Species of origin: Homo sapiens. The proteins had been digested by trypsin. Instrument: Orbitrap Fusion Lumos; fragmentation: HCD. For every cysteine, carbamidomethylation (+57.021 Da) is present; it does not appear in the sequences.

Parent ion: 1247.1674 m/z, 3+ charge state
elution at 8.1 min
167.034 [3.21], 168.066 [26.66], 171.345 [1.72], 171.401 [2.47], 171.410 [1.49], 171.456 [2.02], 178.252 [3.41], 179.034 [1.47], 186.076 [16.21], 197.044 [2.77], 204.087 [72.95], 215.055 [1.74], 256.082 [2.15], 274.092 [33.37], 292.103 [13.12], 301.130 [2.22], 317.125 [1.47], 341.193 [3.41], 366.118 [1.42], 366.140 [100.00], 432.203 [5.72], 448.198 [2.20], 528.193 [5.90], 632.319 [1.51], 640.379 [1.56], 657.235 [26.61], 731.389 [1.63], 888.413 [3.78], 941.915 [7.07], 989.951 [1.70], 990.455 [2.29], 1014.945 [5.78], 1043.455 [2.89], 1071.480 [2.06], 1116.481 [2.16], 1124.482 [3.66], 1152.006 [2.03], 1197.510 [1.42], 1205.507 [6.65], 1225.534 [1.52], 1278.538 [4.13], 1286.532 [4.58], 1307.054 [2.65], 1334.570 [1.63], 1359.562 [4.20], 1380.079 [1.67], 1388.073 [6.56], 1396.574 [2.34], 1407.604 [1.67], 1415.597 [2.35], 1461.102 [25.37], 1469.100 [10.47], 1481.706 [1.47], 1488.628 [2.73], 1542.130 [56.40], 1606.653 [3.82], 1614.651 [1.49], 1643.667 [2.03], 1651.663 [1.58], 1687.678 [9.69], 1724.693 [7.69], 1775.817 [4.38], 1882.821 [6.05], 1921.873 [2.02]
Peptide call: HYTNSSQDVTVPCR, glycosylated (about 2076 Da of glycan, composition uncertain), 0.90
Identified fragments:
  168.066 HexNAc-2H2O oxonium
  186.076 HexNAc-H2O oxonium
  204.087 HexNAc oxonium
  274.092 NeuAc-H2O oxonium
  292.103 NeuAc oxonium
  301.130 b2
  366.140 HexHexNAc oxonium
  432.203 y3
  528.193 Hex2HexNAc oxonium
  632.319 y5
  657.235 HexHexNAcNeuAc oxonium
  731.389 y6
  1116.481 b10-NH3
  1197.510 Y4(2+)
  1278.538 Y5(2+)